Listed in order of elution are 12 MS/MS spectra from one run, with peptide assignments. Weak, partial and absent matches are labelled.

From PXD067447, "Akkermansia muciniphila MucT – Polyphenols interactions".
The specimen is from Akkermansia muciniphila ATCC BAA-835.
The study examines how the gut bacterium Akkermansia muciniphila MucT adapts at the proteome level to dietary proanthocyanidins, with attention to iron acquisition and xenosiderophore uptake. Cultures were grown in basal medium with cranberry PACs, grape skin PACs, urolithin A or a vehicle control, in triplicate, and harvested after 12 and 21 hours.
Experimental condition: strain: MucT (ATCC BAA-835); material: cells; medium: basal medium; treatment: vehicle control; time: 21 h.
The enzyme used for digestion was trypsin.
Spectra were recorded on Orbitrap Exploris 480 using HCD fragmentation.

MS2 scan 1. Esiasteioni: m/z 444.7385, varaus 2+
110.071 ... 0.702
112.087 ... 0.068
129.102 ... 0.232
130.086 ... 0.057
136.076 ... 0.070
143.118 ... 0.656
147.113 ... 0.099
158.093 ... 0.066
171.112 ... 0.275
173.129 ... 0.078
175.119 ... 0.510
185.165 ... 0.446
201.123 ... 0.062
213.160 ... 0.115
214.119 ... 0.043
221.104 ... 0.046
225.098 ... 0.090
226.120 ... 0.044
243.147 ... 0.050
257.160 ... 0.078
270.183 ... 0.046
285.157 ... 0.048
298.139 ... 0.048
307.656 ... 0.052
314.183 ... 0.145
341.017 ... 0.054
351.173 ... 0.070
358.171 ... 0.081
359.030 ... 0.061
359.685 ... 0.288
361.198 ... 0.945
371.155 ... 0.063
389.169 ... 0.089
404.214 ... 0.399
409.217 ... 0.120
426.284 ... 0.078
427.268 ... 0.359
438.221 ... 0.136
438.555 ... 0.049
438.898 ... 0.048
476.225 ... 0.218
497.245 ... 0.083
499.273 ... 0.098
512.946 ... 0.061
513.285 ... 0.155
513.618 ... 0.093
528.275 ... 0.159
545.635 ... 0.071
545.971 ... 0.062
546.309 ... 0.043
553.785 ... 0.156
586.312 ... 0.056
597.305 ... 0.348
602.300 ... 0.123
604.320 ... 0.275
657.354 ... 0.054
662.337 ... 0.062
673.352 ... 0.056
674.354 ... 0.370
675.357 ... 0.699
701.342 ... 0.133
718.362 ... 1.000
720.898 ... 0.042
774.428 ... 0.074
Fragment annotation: y1 +R at 175.12, y2 +W at 361.20, y3 +D at 476.23, y4 +K at 604.32, y5 +N at 718.36, y5 2+ at 359.69, y6 2+ +V at 409.22, b2 +AV at 171.11, b3 +N at 285.16, b5 +KD at 528.28, y1-NH3 at 158.09, y4-H2O at 586.31, y5-NH3 at 701.34, y5-NH3 2+ at 351.17, a2 at 143.12, a3 at 257.16, internal VN at 214.12, internal NK at 243.15, internal NKD at 358.17, immonium R-NH3 at 112.09
Interpretation: AVNKDWR - very high, 99%
PTMs: none | Monoisotopic mass: 887.4613 Da | Bonds covered: 6 of 6 | Organism: Akkermansia muciniphila | Neutral mass: 887.462 Da

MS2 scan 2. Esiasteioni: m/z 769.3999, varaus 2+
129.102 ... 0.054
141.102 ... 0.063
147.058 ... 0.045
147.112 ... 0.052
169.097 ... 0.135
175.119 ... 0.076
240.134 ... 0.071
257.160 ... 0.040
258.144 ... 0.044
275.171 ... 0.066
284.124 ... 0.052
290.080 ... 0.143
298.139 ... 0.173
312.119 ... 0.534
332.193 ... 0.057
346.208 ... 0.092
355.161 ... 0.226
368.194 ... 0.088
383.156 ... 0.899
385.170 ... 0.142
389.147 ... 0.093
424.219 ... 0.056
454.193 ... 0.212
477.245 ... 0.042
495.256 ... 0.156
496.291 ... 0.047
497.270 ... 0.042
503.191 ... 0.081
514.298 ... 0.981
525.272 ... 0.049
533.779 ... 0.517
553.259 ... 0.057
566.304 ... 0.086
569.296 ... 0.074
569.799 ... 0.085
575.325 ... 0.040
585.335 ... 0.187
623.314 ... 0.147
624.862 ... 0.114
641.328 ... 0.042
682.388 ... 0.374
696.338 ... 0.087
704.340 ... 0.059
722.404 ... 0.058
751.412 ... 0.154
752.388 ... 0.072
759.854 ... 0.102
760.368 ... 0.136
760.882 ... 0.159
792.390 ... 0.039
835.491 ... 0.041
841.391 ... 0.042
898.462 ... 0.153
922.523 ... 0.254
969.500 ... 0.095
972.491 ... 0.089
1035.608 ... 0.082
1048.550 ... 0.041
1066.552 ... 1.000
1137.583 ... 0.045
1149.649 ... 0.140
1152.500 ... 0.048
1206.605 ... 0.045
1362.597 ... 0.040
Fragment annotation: y1 +K at 147.11, y2 +Q at 275.17, y3 +G at 332.19, y5 +PH at 566.30, y6 +R at 722.40, y7 +L at 835.49, y8 +S at 922.52, y9 +I at 1035.61, y10 +N at 1149.65, y10 2+ at 575.33, y11 2+ +V at 624.86, b2 +C[Propionamide]D at 290.08, b3 +V at 389.15, b4 +N at 503.19, b8 at 972.49, b10 +PH at 1206.61, b12 2+ +GQ at 696.34, y1-H2O at 129.10, y2-H2O at 257.16, y2-NH3 at 258.14, b11-H2O 2+ at 623.31, a1 at 147.06, precursor-NH3 2+ at 760.88
Interpretation: C[Propionamide]DVNISLRPHGQK - moderate, 75%
Neutral mass: 1536.785 Da

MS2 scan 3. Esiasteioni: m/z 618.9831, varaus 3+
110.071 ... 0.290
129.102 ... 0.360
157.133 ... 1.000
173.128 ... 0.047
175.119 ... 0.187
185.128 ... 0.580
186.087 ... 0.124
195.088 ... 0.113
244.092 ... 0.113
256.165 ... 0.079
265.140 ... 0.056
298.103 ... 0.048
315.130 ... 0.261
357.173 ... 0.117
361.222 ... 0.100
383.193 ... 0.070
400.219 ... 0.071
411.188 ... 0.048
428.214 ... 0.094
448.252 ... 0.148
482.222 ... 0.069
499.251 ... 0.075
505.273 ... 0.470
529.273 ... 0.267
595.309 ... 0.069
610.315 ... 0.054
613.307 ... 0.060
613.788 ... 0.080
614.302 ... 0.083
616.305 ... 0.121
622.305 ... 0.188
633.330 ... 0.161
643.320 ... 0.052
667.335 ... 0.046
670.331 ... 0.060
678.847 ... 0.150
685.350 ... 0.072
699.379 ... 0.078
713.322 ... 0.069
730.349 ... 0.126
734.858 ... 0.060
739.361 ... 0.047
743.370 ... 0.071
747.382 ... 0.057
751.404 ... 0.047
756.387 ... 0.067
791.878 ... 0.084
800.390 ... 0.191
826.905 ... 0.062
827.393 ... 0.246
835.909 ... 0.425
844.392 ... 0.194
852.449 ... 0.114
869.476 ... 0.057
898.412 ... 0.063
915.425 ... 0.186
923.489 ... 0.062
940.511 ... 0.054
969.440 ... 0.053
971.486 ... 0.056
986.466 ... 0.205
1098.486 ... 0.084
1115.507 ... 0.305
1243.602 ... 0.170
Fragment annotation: y1 +R at 175.12, y3 +SV at 361.22, y4 +S at 448.25, y5 +G at 505.27, y6 +Q at 633.33, y7 +N[Ammonia-loss] at 730.35, y8 +N at 844.39, y9 +A at 915.43, y10 +A at 986.47, y11 +E at 1115.51, y12 +K at 1243.60, y12 2+ at 622.31, y13 2+ +I at 678.85, y14 2+ +E at 743.37, y15 2+ +N at 800.39, y16 2+ +A at 835.91, b2 +AL at 185.13, b3 +A at 256.17, b5 +NE at 499.25, b8 +IKE at 869.48, b9 +A at 940.51, y6-NH3 at 616.31, y7-NH3 at 713.32, y10-NH3 at 969.44, y11-NH3 at 1098.49, y12-NH3 2+ at 613.79, y13-NH3 2+ at 670.33, y14-NH3 2+ at 734.86, y15-NH3 2+ at 791.88, y16-H2O 2+ at 826.91, y16-NH3 2+ at 827.39, b5-NH3 at 482.22, b6-NH3 at 595.31, b8-NH3 at 852.45, b9-NH3 at 923.49, a2 at 157.13, precursor-NH3 3+ at 613.31, internal AN at 186.09, internal NE at 244.09, internal ANE at 315.13, internal KEAA at 400.22, internal LANE at 428.21
Interpretation: ALANEIKEAANN[Ammonia-loss]QGSSVR - moderate, 65% / ALANEIKEAAN[Ammonia-loss]NQGSSVR - very low, 5%
Neutral mass: 1853.927 Da

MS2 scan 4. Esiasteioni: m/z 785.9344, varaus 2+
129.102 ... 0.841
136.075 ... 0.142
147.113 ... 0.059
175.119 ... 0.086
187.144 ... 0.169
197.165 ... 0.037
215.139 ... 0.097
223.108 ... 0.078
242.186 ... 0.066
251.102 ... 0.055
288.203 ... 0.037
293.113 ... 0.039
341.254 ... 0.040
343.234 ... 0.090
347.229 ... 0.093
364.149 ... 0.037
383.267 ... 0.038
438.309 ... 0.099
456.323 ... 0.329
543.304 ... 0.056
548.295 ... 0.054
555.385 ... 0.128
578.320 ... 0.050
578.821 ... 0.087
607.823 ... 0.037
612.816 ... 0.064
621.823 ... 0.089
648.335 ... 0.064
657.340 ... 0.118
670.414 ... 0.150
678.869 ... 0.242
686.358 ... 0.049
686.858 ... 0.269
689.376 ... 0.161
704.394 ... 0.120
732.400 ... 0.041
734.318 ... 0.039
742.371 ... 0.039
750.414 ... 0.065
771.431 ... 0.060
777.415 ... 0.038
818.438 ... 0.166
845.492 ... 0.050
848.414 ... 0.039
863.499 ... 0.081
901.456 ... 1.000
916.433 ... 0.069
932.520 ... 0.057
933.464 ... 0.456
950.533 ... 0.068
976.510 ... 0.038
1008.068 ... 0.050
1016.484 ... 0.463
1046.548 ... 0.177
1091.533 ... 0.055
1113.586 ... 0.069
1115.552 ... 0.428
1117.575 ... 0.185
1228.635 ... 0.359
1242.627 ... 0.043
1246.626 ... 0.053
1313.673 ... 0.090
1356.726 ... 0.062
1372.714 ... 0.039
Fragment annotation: y1 +R at 175.12, y5 at 689.38, y7 +PD at 901.46, y8 +D at 1016.48, y9 +V at 1115.55, y10 +L at 1228.64, y11 +K at 1356.73, y11 2+ at 678.87, b2 +TL at 215.14, b3 +K at 343.23, b4 +L at 456.32, b5 +V at 555.39, b6 +D at 670.41, b4-H2O at 438.31, a2 at 187.14, precursor-NH3 2+ at 777.42, internal LK at 242.19, internal KLV at 341.25
Interpretation: TLKLVDPDC[Propionamide]QLVR - moderate, 70%
Neutral mass: 1569.854 Da

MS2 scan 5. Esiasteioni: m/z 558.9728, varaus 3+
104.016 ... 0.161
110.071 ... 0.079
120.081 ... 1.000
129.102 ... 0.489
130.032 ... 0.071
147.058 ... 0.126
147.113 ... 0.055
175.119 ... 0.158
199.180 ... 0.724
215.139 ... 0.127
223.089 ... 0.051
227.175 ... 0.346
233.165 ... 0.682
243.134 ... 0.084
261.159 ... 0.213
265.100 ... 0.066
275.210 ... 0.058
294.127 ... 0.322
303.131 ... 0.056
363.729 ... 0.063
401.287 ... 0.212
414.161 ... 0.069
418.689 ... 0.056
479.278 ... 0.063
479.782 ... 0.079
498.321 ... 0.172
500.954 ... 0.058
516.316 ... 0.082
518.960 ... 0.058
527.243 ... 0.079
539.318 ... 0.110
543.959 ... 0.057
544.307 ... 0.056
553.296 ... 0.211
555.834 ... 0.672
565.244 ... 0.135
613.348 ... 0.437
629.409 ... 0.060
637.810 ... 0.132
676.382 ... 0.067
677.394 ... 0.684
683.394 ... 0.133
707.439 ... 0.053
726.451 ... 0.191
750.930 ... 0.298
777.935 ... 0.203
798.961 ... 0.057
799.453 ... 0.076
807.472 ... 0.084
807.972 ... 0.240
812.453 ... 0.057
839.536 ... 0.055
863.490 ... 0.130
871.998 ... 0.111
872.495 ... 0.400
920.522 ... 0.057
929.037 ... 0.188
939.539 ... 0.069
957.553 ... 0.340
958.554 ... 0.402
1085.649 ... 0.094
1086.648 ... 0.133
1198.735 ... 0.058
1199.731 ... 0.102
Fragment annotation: y1 +R at 175.12, y3 +II at 401.29, y4 +D at 516.32, y6 +PL at 726.45, y6 2+ at 363.73, y7 +L at 839.54, y8 2+ +R at 498.32, y9 2+ +D at 555.83, y10 2+ +D at 613.35, y11 2+ +K at 677.39, y12 2+ +F at 750.93, y12 3+ at 500.95, b4 at 565.24, b6 2+ +DR at 418.69, b10 2+ at 637.81, a1 at 147.06, a2 at 294.13, precursor-NH3 3+ at 553.30, internal II-CO at 199.18, internal II at 227.18, immonium F at 120.08
Interpretation: C[Propionamide]FKDDRLPLDIIR - high, 90%
PTMs: propionamide on C1 | Monoisotopic mass: 1673.8923 Da | Bonds covered: 10 of 12 | Organism: Akkermansia muciniphila | Neutral mass: 1673.897 Da

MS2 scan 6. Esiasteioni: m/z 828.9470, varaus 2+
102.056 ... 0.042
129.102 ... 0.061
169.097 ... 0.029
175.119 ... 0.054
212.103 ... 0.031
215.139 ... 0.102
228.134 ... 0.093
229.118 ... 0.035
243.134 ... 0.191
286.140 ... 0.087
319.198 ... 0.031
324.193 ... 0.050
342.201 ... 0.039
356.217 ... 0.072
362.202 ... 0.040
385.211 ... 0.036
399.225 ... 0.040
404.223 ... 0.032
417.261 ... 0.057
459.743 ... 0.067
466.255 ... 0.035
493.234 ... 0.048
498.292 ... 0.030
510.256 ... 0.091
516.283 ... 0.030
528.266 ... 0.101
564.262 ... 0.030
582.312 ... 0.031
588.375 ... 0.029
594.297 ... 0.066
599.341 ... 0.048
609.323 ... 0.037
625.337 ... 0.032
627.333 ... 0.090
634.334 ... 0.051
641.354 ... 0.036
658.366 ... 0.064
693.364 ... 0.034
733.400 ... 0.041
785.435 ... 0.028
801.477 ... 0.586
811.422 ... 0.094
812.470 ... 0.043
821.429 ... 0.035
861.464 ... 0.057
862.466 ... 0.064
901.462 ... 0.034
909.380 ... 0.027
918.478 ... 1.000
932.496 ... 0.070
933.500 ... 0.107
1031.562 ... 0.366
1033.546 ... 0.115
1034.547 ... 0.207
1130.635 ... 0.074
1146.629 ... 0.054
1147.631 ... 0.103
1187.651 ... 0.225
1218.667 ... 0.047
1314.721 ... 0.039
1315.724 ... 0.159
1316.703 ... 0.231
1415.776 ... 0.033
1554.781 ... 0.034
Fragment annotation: y1 +R at 175.12, y4 +ASA at 404.22, y6 +MV at 634.33, y7 +V at 733.40, y8 +Q[Deamidated] at 862.47, y9 +A at 933.50, y10 +T at 1034.55, y11 +L at 1147.63, y12 +A at 1218.67, y13 +P at 1315.72, y13 2+ at 658.37, b2 +IN at 228.13, b5-NH3 at 493.23
Interpretation: INNPALTAQ[Deamidated]VMVASAR - high, 85%
PTMs: deamidation on Q9 | Monoisotopic mass: 1655.8665 Da | Bonds covered: 11 of 15 | Organism: Akkermansia muciniphila | Neutral mass: 1655.879 Da

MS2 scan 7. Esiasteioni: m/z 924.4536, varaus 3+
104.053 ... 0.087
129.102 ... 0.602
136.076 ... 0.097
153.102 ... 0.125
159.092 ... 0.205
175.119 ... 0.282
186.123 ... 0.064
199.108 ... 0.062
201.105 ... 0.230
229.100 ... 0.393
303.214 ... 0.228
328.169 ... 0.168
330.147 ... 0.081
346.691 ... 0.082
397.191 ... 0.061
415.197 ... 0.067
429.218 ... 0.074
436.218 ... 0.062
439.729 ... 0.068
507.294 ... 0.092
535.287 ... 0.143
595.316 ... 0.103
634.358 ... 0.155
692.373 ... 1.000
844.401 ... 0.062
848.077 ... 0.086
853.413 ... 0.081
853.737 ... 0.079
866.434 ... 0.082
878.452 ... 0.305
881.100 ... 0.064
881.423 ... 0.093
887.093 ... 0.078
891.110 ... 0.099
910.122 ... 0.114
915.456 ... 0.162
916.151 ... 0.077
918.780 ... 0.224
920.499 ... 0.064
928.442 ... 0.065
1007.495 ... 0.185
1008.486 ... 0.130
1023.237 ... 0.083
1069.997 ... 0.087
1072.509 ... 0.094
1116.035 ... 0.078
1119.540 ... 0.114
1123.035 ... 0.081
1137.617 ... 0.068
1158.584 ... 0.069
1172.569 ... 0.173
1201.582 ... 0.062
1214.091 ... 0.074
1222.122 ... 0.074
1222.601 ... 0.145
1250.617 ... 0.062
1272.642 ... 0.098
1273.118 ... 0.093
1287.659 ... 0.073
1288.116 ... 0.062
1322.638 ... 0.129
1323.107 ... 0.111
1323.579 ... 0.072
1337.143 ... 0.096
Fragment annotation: y1 +R at 175.12, y2 +K at 303.21, y4 +YE at 595.32, y5 +P at 692.37, y5 2+ at 346.69, y6 +W at 878.45, y6 2+ at 439.73, y7 +E at 1007.50, b2 +KG at 186.12, b4 +SY at 436.22, b5 +V at 535.29, b6 +V at 634.36, a5 at 507.29, precursor-NH3 3+ at 918.78, internal M[Oxidation]VS[Dehydrated]L at 429.22, immonium M at 104.05, immonium Y at 136.08, immonium W at 159.09
Interpretation: KGSYVVNCAITPM[Oxidation]VS[Dehydrated]LCEWPYEKR - very low, 20% / KGSYVVNCAIT[Dehydrated]PM[Oxidation]VSLCEWPYEKR - very low, 15%
Neutral mass: 2770.339 Da

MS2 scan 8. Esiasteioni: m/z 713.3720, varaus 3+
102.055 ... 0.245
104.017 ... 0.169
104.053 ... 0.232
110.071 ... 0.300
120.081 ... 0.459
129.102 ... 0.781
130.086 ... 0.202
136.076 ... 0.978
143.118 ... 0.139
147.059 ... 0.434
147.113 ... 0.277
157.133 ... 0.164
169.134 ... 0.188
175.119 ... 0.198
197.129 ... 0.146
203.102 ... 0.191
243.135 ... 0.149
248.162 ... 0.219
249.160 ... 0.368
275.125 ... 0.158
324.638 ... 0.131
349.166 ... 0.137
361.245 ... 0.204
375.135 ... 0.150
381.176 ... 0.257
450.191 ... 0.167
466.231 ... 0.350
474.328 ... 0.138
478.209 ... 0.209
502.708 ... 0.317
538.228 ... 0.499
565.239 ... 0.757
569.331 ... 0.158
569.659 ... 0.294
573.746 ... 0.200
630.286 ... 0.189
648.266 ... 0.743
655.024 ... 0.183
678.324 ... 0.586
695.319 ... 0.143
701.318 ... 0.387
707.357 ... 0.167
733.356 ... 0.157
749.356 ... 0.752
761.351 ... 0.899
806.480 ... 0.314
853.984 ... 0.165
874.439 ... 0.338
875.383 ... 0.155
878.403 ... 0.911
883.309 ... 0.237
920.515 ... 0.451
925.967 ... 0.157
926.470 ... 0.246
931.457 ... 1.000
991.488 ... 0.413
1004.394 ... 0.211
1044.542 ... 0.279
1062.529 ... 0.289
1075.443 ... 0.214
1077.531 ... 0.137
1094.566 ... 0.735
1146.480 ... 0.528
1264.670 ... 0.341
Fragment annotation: y1 +K at 147.11, y2 +T at 248.16, y3 +L at 361.25, y4 +I at 474.33, y7 +GFQ at 806.48, y8 +N at 920.52, y9 +C[Propionamide] at 1094.57, y11 +GI at 1264.67, b2 +HH at 275.13, b7 at 648.27, b7 2+ at 324.64, b8 +L at 761.35, b8 2+ at 381.18, b9 +L at 874.44, b10 +G at 931.46, b10 2+ at 466.23, b11 +I at 1044.54, y1-H2O at 129.10, y1-NH3 at 130.09, y9-NH3 at 1077.53, a8 at 733.36, immonium M at 104.05, immonium H at 110.07, immonium F at 120.08
Interpretation: HHAGGGMLLGIC[Propionamide]NGFQILTK - high, 90%
PTMs: propionamide on C12 | Monoisotopic mass: 2137.0925 Da | Bonds covered: 12 of 19 | Organism: Akkermansia muciniphila | Neutral mass: 2137.094 Da

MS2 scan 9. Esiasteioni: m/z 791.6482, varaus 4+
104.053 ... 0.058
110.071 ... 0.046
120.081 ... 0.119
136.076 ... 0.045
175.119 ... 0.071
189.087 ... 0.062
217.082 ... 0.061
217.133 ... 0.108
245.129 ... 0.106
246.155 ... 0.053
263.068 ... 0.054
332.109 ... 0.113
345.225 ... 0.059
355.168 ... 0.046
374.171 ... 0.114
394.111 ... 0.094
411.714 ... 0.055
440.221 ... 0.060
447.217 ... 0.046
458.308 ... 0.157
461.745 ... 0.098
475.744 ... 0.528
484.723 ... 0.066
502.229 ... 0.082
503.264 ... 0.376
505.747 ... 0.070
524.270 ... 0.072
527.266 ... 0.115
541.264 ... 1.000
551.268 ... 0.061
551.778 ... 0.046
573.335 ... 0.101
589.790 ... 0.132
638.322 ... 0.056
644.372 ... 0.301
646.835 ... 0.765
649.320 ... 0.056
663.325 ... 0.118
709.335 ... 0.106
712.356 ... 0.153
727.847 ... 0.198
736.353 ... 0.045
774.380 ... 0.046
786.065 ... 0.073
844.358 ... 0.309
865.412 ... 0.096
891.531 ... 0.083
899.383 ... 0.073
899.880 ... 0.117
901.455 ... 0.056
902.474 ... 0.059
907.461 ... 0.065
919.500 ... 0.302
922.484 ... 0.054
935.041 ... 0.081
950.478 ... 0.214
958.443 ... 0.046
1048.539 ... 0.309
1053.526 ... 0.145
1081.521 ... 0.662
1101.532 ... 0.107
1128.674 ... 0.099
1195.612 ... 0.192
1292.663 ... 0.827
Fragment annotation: nothing assigned
Interpretation: not identified
Neutral mass: 3162.564 Da

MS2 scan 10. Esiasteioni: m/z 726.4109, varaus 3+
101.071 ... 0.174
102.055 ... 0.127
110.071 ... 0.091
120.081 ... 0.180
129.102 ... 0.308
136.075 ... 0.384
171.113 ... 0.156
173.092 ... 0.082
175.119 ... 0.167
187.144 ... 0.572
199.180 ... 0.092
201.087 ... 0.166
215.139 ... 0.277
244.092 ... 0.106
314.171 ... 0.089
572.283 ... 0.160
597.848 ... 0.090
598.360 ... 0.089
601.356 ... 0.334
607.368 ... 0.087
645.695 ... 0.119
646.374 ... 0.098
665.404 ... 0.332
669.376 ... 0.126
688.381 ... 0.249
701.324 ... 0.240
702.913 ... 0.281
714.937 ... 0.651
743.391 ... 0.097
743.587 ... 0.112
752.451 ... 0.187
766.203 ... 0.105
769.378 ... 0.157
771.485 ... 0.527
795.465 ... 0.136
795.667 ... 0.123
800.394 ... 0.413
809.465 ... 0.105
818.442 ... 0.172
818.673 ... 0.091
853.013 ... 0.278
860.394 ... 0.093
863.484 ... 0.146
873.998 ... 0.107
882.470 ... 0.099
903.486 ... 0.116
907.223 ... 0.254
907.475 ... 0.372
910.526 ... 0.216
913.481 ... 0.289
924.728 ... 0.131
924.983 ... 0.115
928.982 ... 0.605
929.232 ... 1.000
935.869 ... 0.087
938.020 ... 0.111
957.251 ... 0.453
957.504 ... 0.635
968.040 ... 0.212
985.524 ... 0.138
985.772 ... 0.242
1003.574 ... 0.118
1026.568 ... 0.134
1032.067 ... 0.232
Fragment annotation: y1 +R at 175.12, y11 2+ at 665.40, y12 2+ +V at 714.94, y13 2+ +I at 771.49, y14 2+ +Y at 853.01, y15 2+ +D at 910.53, y16 2+ +D at 968.04, y16 3+ at 645.70, y17 3+ +A at 669.38, y18 2+ +G at 1032.07, y18 3+ at 688.38, b2 +LG at 171.11, b9-H2O at 957.50, internal GAD at 244.09, immonium E at 102.06, immonium F at 120.08, immonium Y at 136.08
Interpretation: LGADDYIVKPFSIRELLAR with an M+1 precursor - very high, 98%
PTMs: none | Monoisotopic mass: 2175.2052 Da | Bonds covered: 9 of 18 | Organism: Akkermansia muciniphila | Neutral mass: 2176.211 Da (M+1 peak)

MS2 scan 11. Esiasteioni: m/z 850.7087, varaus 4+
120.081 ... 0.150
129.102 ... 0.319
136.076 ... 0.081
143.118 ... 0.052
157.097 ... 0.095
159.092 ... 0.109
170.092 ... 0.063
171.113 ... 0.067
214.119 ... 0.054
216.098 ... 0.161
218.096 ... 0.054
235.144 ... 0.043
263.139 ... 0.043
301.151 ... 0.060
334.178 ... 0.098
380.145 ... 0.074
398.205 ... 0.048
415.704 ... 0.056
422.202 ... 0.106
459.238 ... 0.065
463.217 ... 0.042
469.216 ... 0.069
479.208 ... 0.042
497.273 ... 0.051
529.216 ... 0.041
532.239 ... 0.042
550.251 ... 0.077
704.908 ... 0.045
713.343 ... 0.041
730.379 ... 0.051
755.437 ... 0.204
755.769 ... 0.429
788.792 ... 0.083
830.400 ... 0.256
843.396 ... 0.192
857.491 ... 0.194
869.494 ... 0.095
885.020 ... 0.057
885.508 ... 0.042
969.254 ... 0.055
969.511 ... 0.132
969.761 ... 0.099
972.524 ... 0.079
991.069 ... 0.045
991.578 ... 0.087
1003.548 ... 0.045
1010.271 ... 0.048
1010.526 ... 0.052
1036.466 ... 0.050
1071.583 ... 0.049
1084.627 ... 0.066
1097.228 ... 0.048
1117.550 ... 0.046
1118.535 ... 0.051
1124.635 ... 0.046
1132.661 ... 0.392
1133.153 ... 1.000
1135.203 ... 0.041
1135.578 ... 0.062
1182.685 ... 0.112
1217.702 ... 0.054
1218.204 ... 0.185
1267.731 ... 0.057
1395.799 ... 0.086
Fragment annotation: y8 at 857.49, y9 +D at 972.52, y10 +V at 1071.58, y13 +PVK at 1395.80, y18 2+ at 991.58, y20 2+ +SV at 1084.63, y21 2+ +P at 1133.15, y21 3+ at 755.77, y22 2+ +V at 1182.69, y22 3+ at 788.79, y23 2+ +A at 1218.20, y24 2+ +V at 1267.73, b2 +GV at 157.10, b3 +G at 214.12, b4 +S at 301.15, b10 at 1036.47, y21-NH3 2+ at 1124.64, b5-H2O at 469.22, b11-H2O at 1117.55, a2 at 129.10, internal VA-CO at 143.12, internal VA at 171.11, internal YV-CO at 235.14, internal YV at 263.14, internal YVA at 334.18, internal SEY at 380.15, immonium Y at 136.08, immonium W at 159.09
Interpretation: GVGSWSEYVAVPSVN[Deamidated]VMKLPVKVDPVQAAMLK - low, 45%
Neutral mass: 3398.806 Da

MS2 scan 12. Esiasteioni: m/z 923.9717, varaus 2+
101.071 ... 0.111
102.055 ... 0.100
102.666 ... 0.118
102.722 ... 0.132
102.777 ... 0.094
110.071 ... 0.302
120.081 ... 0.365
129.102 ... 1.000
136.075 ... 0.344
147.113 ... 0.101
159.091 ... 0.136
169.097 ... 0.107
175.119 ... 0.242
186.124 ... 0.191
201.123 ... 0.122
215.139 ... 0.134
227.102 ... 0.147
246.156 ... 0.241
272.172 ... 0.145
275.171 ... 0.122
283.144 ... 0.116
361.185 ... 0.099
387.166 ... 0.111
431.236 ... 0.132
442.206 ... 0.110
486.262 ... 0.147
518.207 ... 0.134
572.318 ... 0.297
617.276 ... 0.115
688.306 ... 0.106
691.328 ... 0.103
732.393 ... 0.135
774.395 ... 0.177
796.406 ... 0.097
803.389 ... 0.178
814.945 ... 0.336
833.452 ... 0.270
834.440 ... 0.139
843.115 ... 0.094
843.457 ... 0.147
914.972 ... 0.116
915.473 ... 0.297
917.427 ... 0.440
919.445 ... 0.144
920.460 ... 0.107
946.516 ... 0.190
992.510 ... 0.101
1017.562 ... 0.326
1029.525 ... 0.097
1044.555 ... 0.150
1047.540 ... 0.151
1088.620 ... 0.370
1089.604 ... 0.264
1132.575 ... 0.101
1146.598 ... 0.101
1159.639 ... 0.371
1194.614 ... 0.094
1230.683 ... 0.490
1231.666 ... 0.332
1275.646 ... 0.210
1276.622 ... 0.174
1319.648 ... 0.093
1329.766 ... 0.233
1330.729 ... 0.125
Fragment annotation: y1 +R at 175.12, y2 +A at 246.16, y3 +D at 361.19, y7 at 732.39, y8 +T at 833.45, y9 +L at 946.52, y10 +A at 1017.56, y11 +A at 1088.62, y12 +A at 1159.64, y13 +A at 1230.68, y14 +V at 1329.77, y17 2+ +PAM at 814.95, b4 at 387.17, b5 +M at 518.21, b6 +V at 617.28, b7 +A at 688.31, precursor-H2O 2+ at 914.97, precursor-NH3 2+ at 915.47
Interpretation: MSPAMVAAAALTGKVSDAR - high, 90%
PTMs: none | Monoisotopic mass: 1845.9441 Da | Bonds covered: 13 of 18 | Organism: Akkermansia muciniphila | Neutral mass: 1845.929 Da